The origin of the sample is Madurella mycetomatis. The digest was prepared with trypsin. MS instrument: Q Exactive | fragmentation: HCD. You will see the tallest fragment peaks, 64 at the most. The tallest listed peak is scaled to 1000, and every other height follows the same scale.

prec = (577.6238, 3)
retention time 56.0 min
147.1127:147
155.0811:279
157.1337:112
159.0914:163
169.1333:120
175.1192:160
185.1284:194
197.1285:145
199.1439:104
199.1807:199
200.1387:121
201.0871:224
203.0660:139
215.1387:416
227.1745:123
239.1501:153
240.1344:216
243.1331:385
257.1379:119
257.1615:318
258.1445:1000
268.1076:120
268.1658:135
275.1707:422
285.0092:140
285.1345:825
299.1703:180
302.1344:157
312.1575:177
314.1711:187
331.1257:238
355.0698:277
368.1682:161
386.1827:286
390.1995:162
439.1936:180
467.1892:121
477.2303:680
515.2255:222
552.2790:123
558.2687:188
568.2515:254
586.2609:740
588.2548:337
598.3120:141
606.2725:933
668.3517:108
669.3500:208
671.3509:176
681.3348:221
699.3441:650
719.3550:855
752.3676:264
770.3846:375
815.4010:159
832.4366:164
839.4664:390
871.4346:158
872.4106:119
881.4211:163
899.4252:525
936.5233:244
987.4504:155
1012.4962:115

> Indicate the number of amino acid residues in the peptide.
15 residues long.

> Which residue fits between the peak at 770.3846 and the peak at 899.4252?
Gap of 129.0406 observed, consistent with residue mass 129.0426 for glutamate (E).

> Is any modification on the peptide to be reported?
No, none to report.

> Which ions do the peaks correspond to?
mz,ion
147.1127,y_1 +K
275.1707,y_2 +Q
390.1995,y_3 +D
477.2303,y_4 +S
606.2725,y_5 +E
719.3550,y_6 +L
832.4366,y_7 +L
285.1345,b_2 +FH
386.1827,b_3 +T
515.2255,b_4 +E
586.2609,b_5 +A
699.3441,b_6 +L
770.3846,b_7 +A
899.4252,b_8 +E
1012.4962,b_9 +L
257.1615,y_2-18
258.1445,y_2-17
588.2548,y_5-18
368.1682,b_3-18
568.2515,b_5-18
681.3348,b_6-18
752.3676,b_7-18
881.4211,b_8-18
257.1379,a_2
558.2687,a_5
671.3509,a_6
871.4346,a_8
157.1337,int(AL-28)
185.1284,int(AL)
199.1807,int(LL-28)
201.0871,int(EA)
203.0660,int(SD)
215.1387,int(EL-28)
227.1745,int(LL)
243.1331,int(EL)
302.1344,int(TEA)
314.1711,int(EAL)
331.1257,int(SDQ)
439.1936,int(HTEA)

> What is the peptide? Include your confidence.
1. FHTEALAELLESDQK (99%)

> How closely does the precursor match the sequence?
The expected m/z is 577.6247, making the error -1.6 ppm.

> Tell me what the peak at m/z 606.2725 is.
Peak m/z 606.2725 -> y_5: the last 5 residues (ESDQK), charge 1+.

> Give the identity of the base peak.
The ion observed at m/z 258.1445 is y_2-17. It represents the last 2 residues (QK), charge 1+ after loss of ammonia.